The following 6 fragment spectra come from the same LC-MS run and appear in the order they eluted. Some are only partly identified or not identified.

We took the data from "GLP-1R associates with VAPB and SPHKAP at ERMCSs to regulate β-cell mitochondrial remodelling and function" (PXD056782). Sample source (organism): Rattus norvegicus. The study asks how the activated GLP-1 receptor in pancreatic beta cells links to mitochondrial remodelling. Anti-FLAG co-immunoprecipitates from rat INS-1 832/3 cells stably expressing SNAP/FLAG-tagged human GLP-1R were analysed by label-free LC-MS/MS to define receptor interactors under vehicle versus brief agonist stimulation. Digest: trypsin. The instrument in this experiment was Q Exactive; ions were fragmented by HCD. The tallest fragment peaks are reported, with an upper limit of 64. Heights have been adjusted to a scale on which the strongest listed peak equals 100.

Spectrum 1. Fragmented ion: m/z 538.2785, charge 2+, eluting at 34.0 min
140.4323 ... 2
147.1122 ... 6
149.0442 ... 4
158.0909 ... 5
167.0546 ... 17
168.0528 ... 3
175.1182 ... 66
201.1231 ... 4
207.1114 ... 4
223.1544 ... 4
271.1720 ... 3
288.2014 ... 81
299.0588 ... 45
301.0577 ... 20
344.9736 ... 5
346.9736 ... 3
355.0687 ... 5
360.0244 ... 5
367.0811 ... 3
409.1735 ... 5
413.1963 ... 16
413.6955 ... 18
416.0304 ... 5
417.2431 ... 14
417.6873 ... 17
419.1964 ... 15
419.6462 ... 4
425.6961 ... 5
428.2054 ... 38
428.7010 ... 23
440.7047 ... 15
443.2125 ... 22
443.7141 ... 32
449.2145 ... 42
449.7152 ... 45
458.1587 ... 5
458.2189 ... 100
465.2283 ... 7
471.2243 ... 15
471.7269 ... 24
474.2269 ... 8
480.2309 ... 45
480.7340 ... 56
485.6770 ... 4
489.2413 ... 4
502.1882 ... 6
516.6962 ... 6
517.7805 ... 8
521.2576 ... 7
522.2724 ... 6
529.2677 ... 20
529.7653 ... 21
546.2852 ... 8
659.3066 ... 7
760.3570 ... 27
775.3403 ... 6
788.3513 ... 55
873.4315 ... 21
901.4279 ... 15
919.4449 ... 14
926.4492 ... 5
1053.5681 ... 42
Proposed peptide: KLHEEELR, carrying a sodium ion in place of a proton (+21.982 Da) at an undetermined site
Probability correct: 85%
Explained peaks:
140.4323 ... 2 <?>
147.1122 ... 6 <?>
149.0442 ... 4 <?>
158.0909 ... 5 <y1-NH3+>
167.0546 ... 17 <?>
168.0528 ... 3 <?>
175.1182 ... 66 <y1+>
201.1231 ... 4 <?>
207.1114 ... 4 <?>
223.1544 ... 4 <?>
271.1720 ... 3 <y2-NH3+>
288.2014 ... 81 <y2+>
299.0588 ... 45 <?>
301.0577 ... 20 <?>
344.9736 ... 5 <?>
346.9736 ... 3 <?>
355.0687 ... 5 <?>
360.0244 ... 5 <?>
367.0811 ... 3 <?>
409.1735 ... 5 <y6-NH3++>
413.1963 ... 16 <?>
413.6955 ... 18 <?>
416.0304 ... 5 <?>
417.2431 ... 14 <y3+>
417.6873 ... 17 <y6++>
419.1964 ... 15 <?>
419.6462 ... 4 <?>
425.6961 ... 5 <?>
428.2054 ... 38 <?>
428.7010 ... 23 <?>
440.7047 ... 15 <?>
443.2125 ... 22 <?>
443.7141 ... 32 <?>
449.2145 ... 42 <?>
449.7152 ... 45 <?>
458.1587 ... 5 <?>
458.2189 ... 100 <?>
465.2283 ... 7 <y7-H2O++>
471.2243 ... 15 <?>
471.7269 ... 24 <?>
474.2269 ... 8 <y7++>
480.2309 ... 45 <?>
480.7340 ... 56 <?>
485.6770 ... 4 <?>
489.2413 ... 4 <?>
502.1882 ... 6 <?>
516.6962 ... 6 <?>
517.7805 ... 8 <?>
521.2576 ... 7 <?>
522.2724 ... 6 <?>
529.2677 ... 20 <parent-H2O++>
529.7653 ... 21 <parent-NH3++>
546.2852 ... 8 <y4+>
659.3066 ... 7 <b5+>
760.3570 ... 27 <a6+>
775.3403 ... 6 <?>
788.3513 ... 55 <b6+>
873.4315 ... 21 <?>
901.4279 ... 15 <b7+>
919.4449 ... 14 <?>
926.4492 ... 5 <?>
1053.5681 ... 42 <?>

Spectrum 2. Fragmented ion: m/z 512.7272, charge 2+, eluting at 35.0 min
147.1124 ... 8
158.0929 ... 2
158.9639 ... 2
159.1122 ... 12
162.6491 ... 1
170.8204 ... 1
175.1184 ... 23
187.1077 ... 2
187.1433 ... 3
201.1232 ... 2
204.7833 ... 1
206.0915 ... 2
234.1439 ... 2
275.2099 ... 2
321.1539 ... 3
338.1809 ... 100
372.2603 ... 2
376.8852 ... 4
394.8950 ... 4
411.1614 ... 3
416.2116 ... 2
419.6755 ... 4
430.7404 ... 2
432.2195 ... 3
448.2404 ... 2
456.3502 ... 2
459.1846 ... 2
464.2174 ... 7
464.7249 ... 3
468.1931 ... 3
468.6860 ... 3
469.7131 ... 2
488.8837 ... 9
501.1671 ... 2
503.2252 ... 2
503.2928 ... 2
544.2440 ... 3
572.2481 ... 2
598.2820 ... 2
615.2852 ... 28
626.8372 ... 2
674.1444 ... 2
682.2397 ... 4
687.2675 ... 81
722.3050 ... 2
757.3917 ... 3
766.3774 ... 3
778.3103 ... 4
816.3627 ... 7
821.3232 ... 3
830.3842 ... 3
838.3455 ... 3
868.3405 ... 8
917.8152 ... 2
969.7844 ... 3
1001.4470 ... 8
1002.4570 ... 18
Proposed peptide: SVPHEDYR with a sodium ion in place of a proton (+21.982 Da) (unlocalised)
Probability correct: 90%
Explained peaks:
147.1124 ... 8 <?>
158.0929 ... 2 <y1-NH3+>
158.9639 ... 2 <?>
159.1122 ... 12 <a2+>
162.6491 ... 1 <?>
170.8204 ... 1 <?>
175.1184 ... 23 <y1+>
187.1077 ... 2 <b2+>
187.1433 ... 3 <?>
201.1232 ... 2 <?>
204.7833 ... 1 <?>
206.0915 ... 2 <?>
234.1439 ... 2 <?>
275.2099 ... 2 <?>
321.1539 ... 3 <y2-NH3+>
338.1809 ... 100 <y2+>
372.2603 ... 2 <?>
376.8852 ... 4 <?>
394.8950 ... 4 <?>
411.1614 ... 3 <y6-NH3++>
416.2116 ... 2 <?>
419.6755 ... 4 <y6++>
430.7404 ... 2 <?>
432.2195 ... 3 <?>
448.2404 ... 2 <?>
456.3502 ... 2 <?>
459.1846 ... 2 <?>
464.2174 ... 7 <?>
464.7249 ... 3 <?>
468.1931 ... 3 <?>
468.6860 ... 3 <?>
469.7131 ... 2 <?>
488.8837 ... 9 <?>
501.1671 ... 2 <internal PHE[Cation:Na]D>
503.2252 ... 2 <?>
503.2928 ... 2 <?>
544.2440 ... 3 <a5+>
572.2481 ... 2 <b5+>
598.2820 ... 2 <?>
615.2852 ... 28 <?>
626.8372 ... 2 <?>
674.1444 ... 2 <?>
682.2397 ... 4 <?>
687.2675 ... 81 <b6+>
722.3050 ... 2 <?>
757.3917 ... 3 <?>
766.3774 ... 3 <?>
778.3103 ... 4 <?>
816.3627 ... 7 <?>
821.3232 ... 3 <y6-NH3+>
830.3842 ... 3 <?>
838.3455 ... 3 <y6+>
868.3405 ... 8 <?>
917.8152 ... 2 <?>
969.7844 ... 3 <?>
1001.4470 ... 8 <?>
1002.4570 ... 18 <?>

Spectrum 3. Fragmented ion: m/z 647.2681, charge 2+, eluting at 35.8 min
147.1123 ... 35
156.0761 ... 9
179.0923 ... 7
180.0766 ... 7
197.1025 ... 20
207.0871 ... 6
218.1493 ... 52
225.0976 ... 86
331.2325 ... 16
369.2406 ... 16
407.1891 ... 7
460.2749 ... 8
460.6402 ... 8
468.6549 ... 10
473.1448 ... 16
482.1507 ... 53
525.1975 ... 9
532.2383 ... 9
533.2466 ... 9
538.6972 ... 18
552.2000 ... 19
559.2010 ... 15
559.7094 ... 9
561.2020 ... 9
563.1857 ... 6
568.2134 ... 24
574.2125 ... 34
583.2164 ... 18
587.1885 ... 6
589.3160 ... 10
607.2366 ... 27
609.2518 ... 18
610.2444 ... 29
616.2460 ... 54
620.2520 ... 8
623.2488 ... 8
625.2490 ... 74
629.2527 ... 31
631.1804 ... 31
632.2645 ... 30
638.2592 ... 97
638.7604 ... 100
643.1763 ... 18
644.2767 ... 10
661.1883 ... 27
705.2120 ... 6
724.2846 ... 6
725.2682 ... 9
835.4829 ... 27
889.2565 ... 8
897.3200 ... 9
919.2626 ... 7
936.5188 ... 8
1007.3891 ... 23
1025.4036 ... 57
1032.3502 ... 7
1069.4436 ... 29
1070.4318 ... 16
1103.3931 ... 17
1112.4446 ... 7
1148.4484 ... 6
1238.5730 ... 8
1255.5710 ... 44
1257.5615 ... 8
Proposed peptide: HSPTEDEEIAK with a calcium ion in place of two protons (+37.947 Da); the site is not settled
Probability correct: 90%
From protein: Microtubule-associated protein 1B (Map1b, P15205)
Explained peaks:
147.1123 ... 35 <y1+>
156.0761 ... 9 <?>
179.0923 ... 7 <?>
180.0766 ... 7 <?>
197.1025 ... 20 <a2+>
207.0871 ... 6 <b2-H2O+>
218.1493 ... 52 <y2+>
225.0976 ... 86 <b2+>
331.2325 ... 16 <y3+>
369.2406 ... 16 <?>
407.1891 ... 7 <?>
460.2749 ... 8 <y4+>
460.6402 ... 8 <?>
468.6549 ... 10 <?>
473.1448 ... 16 <b8-H2O++>
482.1507 ... 53 <b8++>
525.1975 ... 9 <?>
532.2383 ... 9 <?>
533.2466 ... 9 <?>
538.6972 ... 18 <b9++>
552.2000 ... 19 <?>
559.2010 ... 15 <?>
559.7094 ... 9 <?>
561.2020 ... 9 <?>
563.1857 ... 6 <?>
568.2134 ... 24 <?>
574.2125 ... 34 <b10++>
583.2164 ... 18 <?>
587.1885 ... 6 <?>
589.3160 ... 10 <y5+>
607.2366 ... 27 <?>
609.2518 ... 18 <?>
610.2444 ... 29 <?>
616.2460 ... 54 <?>
620.2520 ... 8 <?>
623.2488 ... 8 <?>
625.2490 ... 74 <?>
629.2527 ... 31 <?>
631.1804 ... 31 <?>
632.2645 ... 30 <?>
638.2592 ... 97 <parent-H2O++>
638.7604 ... 100 <parent-H2O++ M+1>
643.1763 ... 18 <?>
644.2767 ... 10 <?>
661.1883 ... 27 <?>
705.2120 ... 6 <b6+>
724.2846 ... 6 <?>
725.2682 ... 9 <?>
835.4829 ... 27 <?>
889.2565 ... 8 <?>
897.3200 ... 9 <?>
919.2626 ... 7 <?>
936.5188 ... 8 <?>
1007.3891 ... 23 <?>
1025.4036 ... 57 <?>
1032.3502 ... 7 <?>
1069.4436 ... 29 <?>
1070.4318 ... 16 <?>
1103.3931 ... 17 <?>
1112.4446 ... 7 <?>
1148.4484 ... 6 <?>
1238.5730 ... 8 <?>
1255.5710 ... 44 <?>
1257.5615 ... 8 <?>

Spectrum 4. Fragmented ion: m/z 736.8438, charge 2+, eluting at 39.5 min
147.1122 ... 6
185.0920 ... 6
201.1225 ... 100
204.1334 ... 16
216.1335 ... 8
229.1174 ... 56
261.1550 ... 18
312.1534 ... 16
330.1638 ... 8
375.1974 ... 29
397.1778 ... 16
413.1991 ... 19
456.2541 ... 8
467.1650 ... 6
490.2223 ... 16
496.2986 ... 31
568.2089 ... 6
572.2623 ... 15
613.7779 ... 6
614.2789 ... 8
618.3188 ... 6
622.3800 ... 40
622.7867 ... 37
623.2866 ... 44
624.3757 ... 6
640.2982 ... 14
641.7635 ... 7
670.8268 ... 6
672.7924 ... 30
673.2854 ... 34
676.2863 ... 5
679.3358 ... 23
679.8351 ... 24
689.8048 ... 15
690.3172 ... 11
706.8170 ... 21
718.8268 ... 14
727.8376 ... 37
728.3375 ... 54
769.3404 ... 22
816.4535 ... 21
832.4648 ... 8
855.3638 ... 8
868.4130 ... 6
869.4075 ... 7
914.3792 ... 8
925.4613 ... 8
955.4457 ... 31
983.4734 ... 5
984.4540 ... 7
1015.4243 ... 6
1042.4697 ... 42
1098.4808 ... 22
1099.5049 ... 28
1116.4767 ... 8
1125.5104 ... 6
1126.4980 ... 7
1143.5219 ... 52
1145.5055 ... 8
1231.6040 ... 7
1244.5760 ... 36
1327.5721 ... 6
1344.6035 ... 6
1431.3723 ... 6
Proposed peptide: DLTTSSVEKDNGGK, carrying a sodium ion in place of a proton (+21.982 Da) at an undetermined site
Probability correct: 90%
From protein: Microtubule-associated protein 1B (Map1b, P15205)
Explained peaks:
147.1122 ... 6 <y1+>
185.0920 ... 6 <?>
201.1225 ... 100 <a2+>
204.1334 ... 16 <y2+>
216.1335 ... 8 <?>
229.1174 ... 56 <b2+>
261.1550 ... 18 <y3+>
312.1534 ... 16 <b3-H2O+>
330.1638 ... 8 <b3+>
375.1974 ... 29 <y4+>
397.1778 ... 16 <?>
413.1991 ... 19 <b4-H2O+>
456.2541 ... 8 <?>
467.1650 ... 6 <?>
490.2223 ... 16 <y5+>
496.2986 ... 31 <?>
568.2089 ... 6 <?>
572.2623 ... 15 <y11++>
613.7779 ... 6 <y12-H2O++>
614.2789 ... 8 <y12-NH3++>
618.3188 ... 6 <y6+>
622.3800 ... 40 <?>
622.7867 ... 37 <y12++>
623.2866 ... 44 <y12++ M+1>
624.3757 ... 6 <?>
640.2982 ... 14 <?>
641.7635 ... 7 <?>
670.8268 ... 6 <y13-NH3++>
672.7924 ... 30 <?>
673.2854 ... 34 <?>
676.2863 ... 5 <?>
679.3358 ... 23 <y13++>
679.8351 ... 24 <y13++ M+1>
689.8048 ... 15 <?>
690.3172 ... 11 <?>
706.8170 ... 21 <?>
718.8268 ... 14 <?>
727.8376 ... 37 <parent-H2O++>
728.3375 ... 54 <parent-NH3++>
769.3404 ... 22 <y7+>
816.4535 ... 21 <?>
832.4648 ... 8 <?>
855.3638 ... 8 <b8+>
868.4130 ... 6 <y8+>
869.4075 ... 7 <?>
914.3792 ... 8 <?>
925.4613 ... 8 <?>
955.4457 ... 31 <y9+>
983.4734 ... 5 <b9+>
984.4540 ... 7 <?>
1015.4243 ... 6 <?>
1042.4697 ... 42 <y10+>
1098.4808 ... 22 <b10+>
1099.5049 ... 28 <?>
1116.4767 ... 8 <?>
1125.5104 ... 6 <y11-H2O+>
1126.4980 ... 7 <y11-NH3+>
1143.5219 ... 52 <y11+>
1145.5055 ... 8 <?>
1231.6040 ... 7 <?>
1244.5760 ... 36 <y12+>
1327.5721 ... 6 <?>
1344.6035 ... 6 <?>
1431.3723 ... 6 <?>

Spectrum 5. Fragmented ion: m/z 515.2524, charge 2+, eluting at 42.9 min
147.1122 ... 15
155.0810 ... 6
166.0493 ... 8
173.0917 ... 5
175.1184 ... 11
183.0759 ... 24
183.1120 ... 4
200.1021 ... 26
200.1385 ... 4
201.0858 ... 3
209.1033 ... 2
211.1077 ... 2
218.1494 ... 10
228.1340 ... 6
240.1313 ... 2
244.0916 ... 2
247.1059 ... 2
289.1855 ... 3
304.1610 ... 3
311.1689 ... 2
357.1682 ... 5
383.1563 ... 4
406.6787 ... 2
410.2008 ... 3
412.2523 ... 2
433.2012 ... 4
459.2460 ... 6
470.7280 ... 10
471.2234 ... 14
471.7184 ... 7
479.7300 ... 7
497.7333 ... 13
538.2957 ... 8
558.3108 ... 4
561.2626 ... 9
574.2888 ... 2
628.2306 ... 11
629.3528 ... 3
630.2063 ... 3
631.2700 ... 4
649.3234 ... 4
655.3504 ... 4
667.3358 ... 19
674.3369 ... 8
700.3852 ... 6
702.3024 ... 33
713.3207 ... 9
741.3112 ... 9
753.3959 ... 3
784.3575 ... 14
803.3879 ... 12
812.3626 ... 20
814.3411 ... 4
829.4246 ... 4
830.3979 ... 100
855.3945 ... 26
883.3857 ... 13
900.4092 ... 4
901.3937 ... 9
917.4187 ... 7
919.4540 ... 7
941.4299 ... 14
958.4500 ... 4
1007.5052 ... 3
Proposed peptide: AQYENIAAK, carrying a sodium ion in place of a proton (+21.982 Da) at an undetermined site
Probability correct: 90%
Explained peaks:
147.1122 ... 15 <y1+>
155.0810 ... 6 <?>
166.0493 ... 8 <?>
173.0917 ... 5 <?>
175.1184 ... 11 <?>
183.0759 ... 24 <b2-NH3+>
183.1120 ... 4 <?>
200.1021 ... 26 <b2+>
200.1385 ... 4 <y2-H2O+>
201.0858 ... 3 <?>
209.1033 ... 2 <?>
211.1077 ... 2 <?>
218.1494 ... 10 <y2+>
228.1340 ... 6 <internal NI>
240.1313 ... 2 <?>
244.0916 ... 2 <?>
247.1059 ... 2 <?>
289.1855 ... 3 <y3+>
304.1610 ... 3 <?>
311.1689 ... 2 <?>
357.1682 ... 5 <?>
383.1563 ... 4 <?>
406.6787 ... 2 <?>
410.2008 ... 3 <?>
412.2523 ... 2 <?>
433.2012 ... 4 <?>
459.2460 ... 6 <?>
470.7280 ... 10 <y8-H2O++>
471.2234 ... 14 <y8-NH3++>
471.7184 ... 7 <?>
479.7300 ... 7 <y8++>
497.7333 ... 13 <?>
538.2957 ... 8 <?>
558.3108 ... 4 <?>
561.2626 ... 9 <?>
574.2888 ... 2 <?>
628.2306 ... 11 <b5+>
629.3528 ... 3 <?>
630.2063 ... 3 <?>
631.2700 ... 4 <?>
649.3234 ... 4 <y6-H2O+>
655.3504 ... 4 <?>
667.3358 ... 19 <y6+>
674.3369 ... 8 <?>
700.3852 ... 6 <?>
702.3024 ... 33 <?>
713.3207 ... 9 <a6+>
741.3112 ... 9 <b6+>
753.3959 ... 3 <?>
784.3575 ... 14 <?>
803.3879 ... 12 <?>
812.3626 ... 20 <?>
814.3411 ... 4 <?>
829.4246 ... 4 <?>
830.3979 ... 100 <y7+>
855.3945 ... 26 <a8+>
883.3857 ... 13 <b8+>
900.4092 ... 4 <?>
901.3937 ... 9 <?>
917.4187 ... 7 <?>
919.4540 ... 7 <?>
941.4299 ... 14 <y8-NH3+>
958.4500 ... 4 <y8+>
1007.5052 ... 3 <?>

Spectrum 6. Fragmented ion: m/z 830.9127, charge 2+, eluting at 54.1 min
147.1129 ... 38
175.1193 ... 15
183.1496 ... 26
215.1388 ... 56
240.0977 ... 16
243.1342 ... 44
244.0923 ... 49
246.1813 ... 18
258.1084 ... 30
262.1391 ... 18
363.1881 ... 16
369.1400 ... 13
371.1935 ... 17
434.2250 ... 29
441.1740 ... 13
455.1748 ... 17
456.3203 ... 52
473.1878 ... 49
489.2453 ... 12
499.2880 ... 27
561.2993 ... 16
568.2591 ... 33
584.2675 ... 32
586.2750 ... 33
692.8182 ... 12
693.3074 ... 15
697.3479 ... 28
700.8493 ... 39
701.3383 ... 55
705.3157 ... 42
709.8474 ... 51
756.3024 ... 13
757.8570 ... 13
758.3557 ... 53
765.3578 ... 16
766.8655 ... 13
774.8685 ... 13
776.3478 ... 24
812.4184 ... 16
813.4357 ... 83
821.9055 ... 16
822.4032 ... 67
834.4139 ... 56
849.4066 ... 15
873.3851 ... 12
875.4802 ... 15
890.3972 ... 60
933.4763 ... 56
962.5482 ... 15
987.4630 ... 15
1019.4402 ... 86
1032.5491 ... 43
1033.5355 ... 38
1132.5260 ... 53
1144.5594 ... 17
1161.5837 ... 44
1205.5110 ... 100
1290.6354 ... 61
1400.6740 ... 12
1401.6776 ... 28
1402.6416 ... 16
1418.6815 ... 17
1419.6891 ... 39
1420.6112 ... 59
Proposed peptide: not identified